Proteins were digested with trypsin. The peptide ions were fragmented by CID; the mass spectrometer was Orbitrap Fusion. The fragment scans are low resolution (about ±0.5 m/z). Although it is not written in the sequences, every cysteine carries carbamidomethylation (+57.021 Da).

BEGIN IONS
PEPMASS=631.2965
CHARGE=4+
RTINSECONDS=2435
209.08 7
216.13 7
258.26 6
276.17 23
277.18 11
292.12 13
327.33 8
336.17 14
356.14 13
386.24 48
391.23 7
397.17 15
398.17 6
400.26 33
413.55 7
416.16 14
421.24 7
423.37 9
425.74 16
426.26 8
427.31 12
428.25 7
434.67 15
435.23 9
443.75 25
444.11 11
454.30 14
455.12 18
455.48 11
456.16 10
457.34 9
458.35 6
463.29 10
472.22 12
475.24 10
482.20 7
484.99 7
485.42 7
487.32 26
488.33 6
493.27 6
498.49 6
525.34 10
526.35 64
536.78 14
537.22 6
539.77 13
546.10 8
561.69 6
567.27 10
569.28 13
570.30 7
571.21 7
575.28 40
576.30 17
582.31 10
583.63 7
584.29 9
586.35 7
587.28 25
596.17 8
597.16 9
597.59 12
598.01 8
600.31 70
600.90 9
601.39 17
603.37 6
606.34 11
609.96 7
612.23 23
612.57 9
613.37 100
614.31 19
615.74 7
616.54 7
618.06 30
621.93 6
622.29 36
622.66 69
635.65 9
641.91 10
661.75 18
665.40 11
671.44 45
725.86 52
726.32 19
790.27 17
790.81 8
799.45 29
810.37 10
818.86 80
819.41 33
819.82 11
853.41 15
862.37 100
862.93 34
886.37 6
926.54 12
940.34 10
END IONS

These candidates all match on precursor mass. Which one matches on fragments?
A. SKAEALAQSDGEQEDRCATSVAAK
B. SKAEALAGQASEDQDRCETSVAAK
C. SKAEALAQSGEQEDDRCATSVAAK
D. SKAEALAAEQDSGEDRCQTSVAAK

C; SKAEALAQSGEQEDDRCATSVAAK.

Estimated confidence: 0.99
Ion assignments: 475.24 is y5, 661.75 is y12^2, 725.86 is y13^2, 818.86 is y15^2, 862.37 is y16^2, 575.28 is y16^3, 216.13 is b2, 416.16 is b4, 487.32 is b5, 600.31 is b6, 671.44 is b7, 799.45 is b8, 400.26 is b8^2, 886.37 is b9, 443.75 is b9^2, 536.78 is b11^2, 600.90 is b12^2, 665.40 is b13^2, 582.31 is b6-18, 926.54 is y17^2 or b10-17, 488.33 is b5 M+1